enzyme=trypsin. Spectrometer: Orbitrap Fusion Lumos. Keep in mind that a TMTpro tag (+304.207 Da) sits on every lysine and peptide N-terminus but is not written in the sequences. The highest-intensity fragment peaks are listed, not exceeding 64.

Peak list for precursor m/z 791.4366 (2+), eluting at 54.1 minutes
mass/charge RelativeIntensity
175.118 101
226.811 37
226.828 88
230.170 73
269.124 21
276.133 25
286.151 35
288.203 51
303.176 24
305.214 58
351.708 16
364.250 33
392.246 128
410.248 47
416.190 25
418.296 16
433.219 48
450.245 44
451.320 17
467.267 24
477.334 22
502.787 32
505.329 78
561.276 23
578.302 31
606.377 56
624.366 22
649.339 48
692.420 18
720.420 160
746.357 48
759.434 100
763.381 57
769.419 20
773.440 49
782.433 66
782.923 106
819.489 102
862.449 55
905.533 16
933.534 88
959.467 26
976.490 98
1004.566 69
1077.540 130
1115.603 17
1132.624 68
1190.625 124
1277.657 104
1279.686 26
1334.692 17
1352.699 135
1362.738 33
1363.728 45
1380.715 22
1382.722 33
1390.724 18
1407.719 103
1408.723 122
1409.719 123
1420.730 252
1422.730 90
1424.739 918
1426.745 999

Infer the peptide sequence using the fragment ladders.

For precursor m/z 791.4366 and charge 2+: neutral mass 1580.859 Da.

y ions: C-terminus first, starting mass water plus a proton (19.018):
y1 175.118: +156.100 = R
y2 303.176: +128.058 = Q
y3 450.245: +147.069 = F
y4 578.302: +128.057 = Q
y5 649.339: +71.037 = A
y6 763.381: +114.042 = N
y7 862.449: +99.068 = V
y8 976.490: +114.041 = N
y9 1077.540: +101.050 = T
y10 1190.625: +113.085 = L/I
From the final y ion to the whole peptide (MH+): 391.24 = S with the terminal +304.21

In the b series, reading runs from the N-terminus and begins at a proton (1.007):
b1 392.246: +391.239 = S with the terminal +304.21
b2 505.329: +113.083 = L/I
b3 606.377: +101.048 = T
b4 720.420: +114.043 = N
b5 819.489: +99.069 = V
b6 933.534: +114.045 = N
b7 1004.566: +71.032 = A
b8 1132.624: +128.058 = Q
b9 1279.686: +147.062 = F
Between the last b ion and the whole peptide (MH+ - H2O): 284.17 = a gap, perhaps Q + R

We match the spectrum to SLTNVNAQFQR, calculated mass 1580.860 Da. The masses do not tell L from I, so that choice is not read from the ladders.

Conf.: 99%
What each peak is: 175.118 is y1+, 303.176 is y2+, 450.245 is y3+, 578.302 is y4+, 649.339 is y5+, 763.381 is y6+, 862.449 is y7+, 976.490 is y8+, 1077.540 is y9+, 1190.625 is y10+, 392.246 is b1+, 505.329 is b2+, 606.377 is b3+, 720.420 is b4+, 819.489 is b5+, 933.534 is b6+, 1004.566 is b7+, 1132.624 is b8+, 1279.686 is b9+, 286.151 is y2-NH3+, 433.219 is y3-NH3+, 561.276 is y4-NH3+, 746.357 is y6-NH3+, 959.467 is y8-NH3+, 1115.603 is b8-NH3+, 1390.724 is b10-NH3+, 364.250 is a1+, 477.334 is a2+, 692.420 is a4+, 905.533 is a6+, 782.433 is precursor-H2O++, 782.923 is precursor-NH3++, 305.214 is tag ion